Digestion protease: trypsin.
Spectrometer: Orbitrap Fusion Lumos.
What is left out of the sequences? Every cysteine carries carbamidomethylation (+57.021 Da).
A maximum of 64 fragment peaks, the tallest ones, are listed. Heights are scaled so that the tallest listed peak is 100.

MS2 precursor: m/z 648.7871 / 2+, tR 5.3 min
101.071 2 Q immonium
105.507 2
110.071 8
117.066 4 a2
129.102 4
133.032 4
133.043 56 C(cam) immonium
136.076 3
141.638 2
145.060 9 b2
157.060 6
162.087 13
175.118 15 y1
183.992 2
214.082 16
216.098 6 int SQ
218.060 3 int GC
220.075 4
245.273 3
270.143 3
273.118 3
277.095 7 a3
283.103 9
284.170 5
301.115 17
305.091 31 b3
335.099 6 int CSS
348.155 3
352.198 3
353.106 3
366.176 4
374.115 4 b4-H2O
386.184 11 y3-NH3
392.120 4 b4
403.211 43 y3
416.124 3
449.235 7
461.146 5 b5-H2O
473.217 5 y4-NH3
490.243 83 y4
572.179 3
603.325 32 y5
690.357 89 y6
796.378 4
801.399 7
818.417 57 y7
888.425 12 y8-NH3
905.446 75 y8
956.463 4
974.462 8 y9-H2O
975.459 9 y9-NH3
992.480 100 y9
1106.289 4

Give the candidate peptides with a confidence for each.
* SGCSSQSISPMR - confident, 99%

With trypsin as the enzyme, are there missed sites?
Missed sites: 0.

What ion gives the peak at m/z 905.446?
Identity of m/z 905.446: y8 - the last 8 residues (SQSISPMR), charge 1+.

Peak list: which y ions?
y1, y3, y4, y5, y6, y7, y8 and y9.

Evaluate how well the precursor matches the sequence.
Theoretical m/z 648.7872; mass error -0.1 ppm.